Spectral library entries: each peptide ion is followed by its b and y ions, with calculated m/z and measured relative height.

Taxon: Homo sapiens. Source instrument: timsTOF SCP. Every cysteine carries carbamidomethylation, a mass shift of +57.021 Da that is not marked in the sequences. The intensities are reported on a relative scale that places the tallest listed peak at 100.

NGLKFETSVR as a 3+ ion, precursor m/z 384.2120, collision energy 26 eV
361.219	79	y3+
433.740	100	y7++
462.267	92	y4+
591.310	72	y5+
738.378	73	y6+

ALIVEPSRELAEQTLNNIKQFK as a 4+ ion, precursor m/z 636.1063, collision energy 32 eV
298.213	69	b3+
397.281	57	b4+
422.240	10	y3+
502.798	57	y8++
550.335	49	y4+
553.322	90	y9++
617.351	100	y10++
663.419	50	y5+
717.391	91	y12++
891.505	24	y7+
995.552	34	b9+
1073.069	58	y18++

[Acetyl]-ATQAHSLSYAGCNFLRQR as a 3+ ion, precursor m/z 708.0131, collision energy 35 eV
215.103	65	b2+
343.161	100	b3+
414.198	26	b4+
551.257	49	b5+
561.285	95	y9++
638.289	89	b6+
686.333	52	y11++
702.304	47	b13++
742.875	59	y12++
775.838	89	b14++
786.391	82	y13++
854.920	64	y14++
890.439	9	y15++
954.468	54	y16++

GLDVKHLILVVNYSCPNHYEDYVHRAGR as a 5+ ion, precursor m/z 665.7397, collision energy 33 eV
230.143	74	y4++
286.140	52	b3+
303.178	43	y3+
382.227	100	b7++
429.738	69	y7++
438.769	69	b8++
459.279	35	y4+
487.252	38	y8++
495.311	61	b9++
513.303	43	b5+
544.845	34	b10++
551.773	51	y9++
596.338	35	y5+
633.305	51	y10++
650.362	46	b6+
651.401	32	b12++
695.406	18	y6+
701.834	48	y11++
758.856	44	y12++
763.446	23	b7+
776.448	20	b14++
807.382	87	y13++
858.469	9	y7+
876.530	8	b8+
887.397	46	y14++
930.913	14	y15++
973.496	15	y8+
989.614	8	b9+
1069.466	33	y17++
1088.683	8	b10+
1119.001	33	y18++
1168.535	16	y19++

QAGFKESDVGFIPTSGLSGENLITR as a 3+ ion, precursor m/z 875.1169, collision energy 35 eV
389.251	36	y3+
432.198	11	b8++
445.241	25	y8++
502.335	25	y4+
510.243	40	b10++
532.288	20	b5+
583.777	34	b11++
616.378	20	y5+
640.320	26	b12++
672.859	100	y13++
688.846	24	b13++
729.402	42	y14++
739.370	37	b14++
745.420	12	y6+
748.362	21	b7+
782.886	33	b15++
802.442	14	y7+
811.396	18	b16++
863.389	16	b8+
889.474	17	y8+
911.455	36	b18++
962.458	4	b9+
1002.558	33	y9+
1019.479	25	b10+
1059.579	23	y10+
1146.611	27	y11+
1279.632	17	b12+
1344.712	10	y13+
1477.732	18	b14+

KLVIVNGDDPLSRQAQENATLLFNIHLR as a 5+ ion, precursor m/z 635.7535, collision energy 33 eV
341.255	59	b3+
400.232	77	y6++
425.262	26	y3+
454.339	100	b4+
513.316	56	y8++
538.346	42	y4+
553.407	86	b5+
563.840	58	y9++
599.359	75	y10++
652.389	28	y5+
667.450	43	b6+
704.401	47	b13++
768.431	9	b14++
799.457	40	y6+
803.949	29	b15++
839.499	38	b8+
884.479	35	y15++
912.541	41	y7+
954.525	50	b9+
989.521	25	b18++
1025.625	29	y8+
1075.564	36	b20++

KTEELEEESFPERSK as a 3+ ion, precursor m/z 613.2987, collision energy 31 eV
308.674	41	y5++
390.246	35	y3+
425.725	75	y7++
616.341	100	y5+
730.362	56	b6+
763.410	17	y6+
855.397	32	y14++
988.447	35	b8+
1075.479	38	b9+

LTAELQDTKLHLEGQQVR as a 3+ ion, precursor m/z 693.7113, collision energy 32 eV
274.187	35	y2+
286.176	37	b3+
402.246	25	y3+
415.219	80	b4+
483.759	68	y8++
528.303	37	b5+
540.301	50	y9++
557.311	19	b10++
587.326	75	y5+
625.841	57	b11++
654.873	100	y11++
656.361	65	b6+
682.383	72	b12++
712.386	88	y12++
716.369	55	y6+
775.415	59	b14++
776.416	65	y13++
829.453	37	y7+
832.958	41	y14++
897.479	85	y15++
932.997	54	y16++
966.512	8	y8+
983.521	38	y17++
1000.531	63	b9+
1079.596	30	y9+
1308.738	48	y11+

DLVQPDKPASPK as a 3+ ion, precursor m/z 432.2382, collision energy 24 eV
229.118	25	b2+
244.166	25	y2+
314.195	38	y6++
328.187	35	b3+
331.198	20	y3+
402.235	10	y4+
420.235	100	y8++
499.287	26	y5+
533.798	19	y10++
590.340	29	y11++
627.382	21	y6+
742.409	41	y7+
839.462	19	y8+